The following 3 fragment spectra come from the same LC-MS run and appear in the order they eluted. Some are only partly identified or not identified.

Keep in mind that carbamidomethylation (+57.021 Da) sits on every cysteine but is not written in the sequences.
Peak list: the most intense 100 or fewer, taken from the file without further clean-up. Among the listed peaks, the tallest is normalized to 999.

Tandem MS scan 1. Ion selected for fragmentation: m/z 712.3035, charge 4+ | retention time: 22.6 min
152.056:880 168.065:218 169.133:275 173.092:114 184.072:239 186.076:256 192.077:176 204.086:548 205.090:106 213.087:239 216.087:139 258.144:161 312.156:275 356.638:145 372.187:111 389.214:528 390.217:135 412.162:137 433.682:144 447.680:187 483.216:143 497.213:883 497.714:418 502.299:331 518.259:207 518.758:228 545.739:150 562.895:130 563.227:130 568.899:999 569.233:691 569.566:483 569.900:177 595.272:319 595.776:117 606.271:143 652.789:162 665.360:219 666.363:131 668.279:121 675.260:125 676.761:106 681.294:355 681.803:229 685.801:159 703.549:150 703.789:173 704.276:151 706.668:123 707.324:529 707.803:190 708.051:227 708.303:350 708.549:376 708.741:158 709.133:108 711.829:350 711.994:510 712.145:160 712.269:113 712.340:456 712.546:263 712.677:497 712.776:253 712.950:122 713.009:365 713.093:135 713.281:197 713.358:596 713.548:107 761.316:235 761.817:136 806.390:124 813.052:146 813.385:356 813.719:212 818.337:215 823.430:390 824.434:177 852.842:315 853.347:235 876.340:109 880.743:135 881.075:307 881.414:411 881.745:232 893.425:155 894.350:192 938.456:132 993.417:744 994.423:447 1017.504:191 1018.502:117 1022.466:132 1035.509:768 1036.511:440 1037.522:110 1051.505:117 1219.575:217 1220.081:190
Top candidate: ATECHHSAVPVDGCNCP[+15.9949]DGTYLNQK, probability 80%
Measured neutral mass: 2845.185 Da
Peak labels: b2 at 173.092; y2-NH3 at 258.144; internal PVD at 312.156; y3-NH3 at 372.187; y3 at 389.214; y3+i at 390.217; b7^2 at 412.162; b8^2 at 447.680; b9^2 at 497.213; b9^2+i at 497.714; y4 at 502.299; b10^2 at 545.739; b11^2 at 595.272; b11^2+i at 595.776; y10^2 at 606.271; b12^2 at 652.789; y5 at 665.360; y5+i at 666.363; b18^3 at 675.260; b13^2 at 681.294; parent-H2O^4 at 707.803; parent-NH3^4 at 708.051; parent-NH3^4+i at 708.303; parent-NH3^4+2i at 708.549; b14^2 at 761.316; b14^2+i at 761.817; b15^2 at 818.337; y7 at 823.430; y7+i at 824.434; b8-H2O at 876.340; b8 at 894.350; y8 at 938.456; b9 at 993.417; b9+i at 994.423; y9 at 1051.505

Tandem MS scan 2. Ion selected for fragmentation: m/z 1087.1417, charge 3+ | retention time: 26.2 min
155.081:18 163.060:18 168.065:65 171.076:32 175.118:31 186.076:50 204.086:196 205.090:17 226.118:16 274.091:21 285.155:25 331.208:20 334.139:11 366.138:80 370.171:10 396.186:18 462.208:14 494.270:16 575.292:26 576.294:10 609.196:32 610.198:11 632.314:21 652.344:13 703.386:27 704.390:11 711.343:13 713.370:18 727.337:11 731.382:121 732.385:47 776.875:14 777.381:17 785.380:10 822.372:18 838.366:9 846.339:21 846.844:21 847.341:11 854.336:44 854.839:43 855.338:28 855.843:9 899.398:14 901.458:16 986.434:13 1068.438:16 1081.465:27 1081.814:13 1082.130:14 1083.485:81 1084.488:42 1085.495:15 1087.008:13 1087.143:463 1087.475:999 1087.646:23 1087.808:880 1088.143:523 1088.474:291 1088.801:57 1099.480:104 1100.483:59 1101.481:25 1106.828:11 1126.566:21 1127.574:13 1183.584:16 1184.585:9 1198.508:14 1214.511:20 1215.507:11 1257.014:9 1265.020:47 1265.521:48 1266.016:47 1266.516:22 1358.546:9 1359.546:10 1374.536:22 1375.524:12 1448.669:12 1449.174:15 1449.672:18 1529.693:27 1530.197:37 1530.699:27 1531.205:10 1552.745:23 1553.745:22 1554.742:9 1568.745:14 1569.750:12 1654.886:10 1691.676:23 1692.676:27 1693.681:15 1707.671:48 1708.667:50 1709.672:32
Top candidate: GPP[+15.9949]GHLGVP[+15.9949]GPQGPSGQP[+15.9949]GYCDP[+15.9949]SSCSAYGVR, probability 65%; else GP[+15.9949]PGHLGVP[+15.9949]GPQGPSGQP[+15.9949]GYCDP[+15.9949]SSCSAYGVR, probability 5%
Same sequence; the site is what is uncertain.
Measured neutral mass: 3258.403 Da
Peak labels (top candidate): b2 at 155.081; y1 at 175.118; y3 at 331.208; internal P[+15.9949]GY at 334.139; internal QGPS at 370.171; internal P[+15.9949]GPQ at 396.186; b5 at 462.208; y4 at 494.270; b6 at 575.292; b6+i at 576.294; internal P[+15.9949]GYCD at 609.196; internal P[+15.9949]GYCD+i at 610.198; b7 at 632.314; y6 at 652.344; a8 at 703.386; a8+i at 704.390; b8-H2O at 713.370; b8 at 731.382; b8+i at 732.385; b17^2 at 776.875; b17^2+i at 777.381; y15^2 at 854.336; y15^2+i at 854.839; y15^2+2i at 855.338; y15^2+3i at 855.843; y8 at 899.398; b10 at 901.458; y9 at 986.434; parent-NH3^3 at 1081.465; parent^3 at 1087.143; parent^3+i at 1087.475; parent^3+2i at 1087.808; parent^3+3i at 1088.143; y10 at 1099.480; y10+i at 1100.483; y10+2i at 1101.481; b12 at 1126.566; b12+i at 1127.574; b13 at 1183.584; b13+i at 1184.585; y11 at 1214.511; y11+i at 1215.507; y24^2 at 1265.020; y24^2+i at 1265.521; y24^2+2i at 1266.016; y24^2+3i at 1266.516; y12 at 1374.536; b17 at 1552.745; b17+i at 1553.745; b17+2i at 1554.742; y15 at 1707.671; y15+i at 1708.667; y15+2i at 1709.672

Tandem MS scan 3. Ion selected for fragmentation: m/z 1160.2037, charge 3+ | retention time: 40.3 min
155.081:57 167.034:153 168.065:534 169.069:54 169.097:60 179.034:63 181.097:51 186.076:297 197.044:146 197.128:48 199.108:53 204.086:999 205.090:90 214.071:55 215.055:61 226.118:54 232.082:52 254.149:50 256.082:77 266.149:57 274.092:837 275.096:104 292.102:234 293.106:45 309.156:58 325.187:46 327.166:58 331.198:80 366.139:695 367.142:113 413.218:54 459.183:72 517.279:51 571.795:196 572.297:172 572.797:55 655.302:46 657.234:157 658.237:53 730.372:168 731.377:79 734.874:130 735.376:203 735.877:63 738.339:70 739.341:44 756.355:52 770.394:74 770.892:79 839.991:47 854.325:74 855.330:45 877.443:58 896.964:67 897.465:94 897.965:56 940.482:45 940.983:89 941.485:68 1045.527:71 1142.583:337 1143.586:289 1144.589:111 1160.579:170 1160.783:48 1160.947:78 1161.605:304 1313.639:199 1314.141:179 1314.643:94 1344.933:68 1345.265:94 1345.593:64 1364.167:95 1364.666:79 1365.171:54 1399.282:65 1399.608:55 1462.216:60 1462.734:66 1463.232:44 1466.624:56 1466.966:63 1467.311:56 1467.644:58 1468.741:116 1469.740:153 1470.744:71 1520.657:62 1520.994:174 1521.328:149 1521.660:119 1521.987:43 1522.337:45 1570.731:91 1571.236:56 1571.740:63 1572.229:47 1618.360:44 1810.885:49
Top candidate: S[+79.9663]SSSQPVTPVS[+79.9663]PVWSPGVAPTQPPAFPTSNPSK, probability 50%; else SSSS[+79.9663]QPVTPVS[+79.9663]PVWSPGVAPTQPPAFPTSNPSK, probability 10%; else S[+79.9663]SSSQPVTPVSPVWS[+79.9663]PGVAPTQPPAFPTSNPSK, probability 10%; else SS[+79.9663]SSQPVTPVS[+79.9663]PVWSPGVAPTQPPAFPTSNPSK, probability 5%
Same sequence; the site is what is uncertain.
Measured neutral mass: 3477.589 Da
Peak labels (top candidate): y3 at 331.198; b5-H3PO4 at 459.183; y11^2 at 571.795; y11^2+i at 572.297; y11^2+2i at 572.797; b7-H3PO4 at 655.302; y7 at 730.372; y7+i at 731.377; y14^2 at 734.874; y14^2+i at 735.376; y14^2+2i at 735.877; b8-H3PO4 at 756.355; y15^2 at 770.394; y15^2+i at 770.892; b8 at 854.325; b8+i at 855.330; y8 at 877.443; y18^2 at 896.964; y18^2+i at 897.465; y18^2+2i at 897.965; y19^2 at 940.482; y19^2+i at 940.983; y19^2+2i at 941.485; y10 at 1045.527; y11 at 1142.583; y11+i at 1143.586; y11+2i at 1144.589; y14 at 1468.741; y14+i at 1469.740; y14+2i at 1470.744

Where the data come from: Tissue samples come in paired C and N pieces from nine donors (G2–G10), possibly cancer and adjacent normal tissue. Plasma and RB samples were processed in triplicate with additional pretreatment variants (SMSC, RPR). Proteins were cut into peptides with trypsin. Fragmentation type: HCD.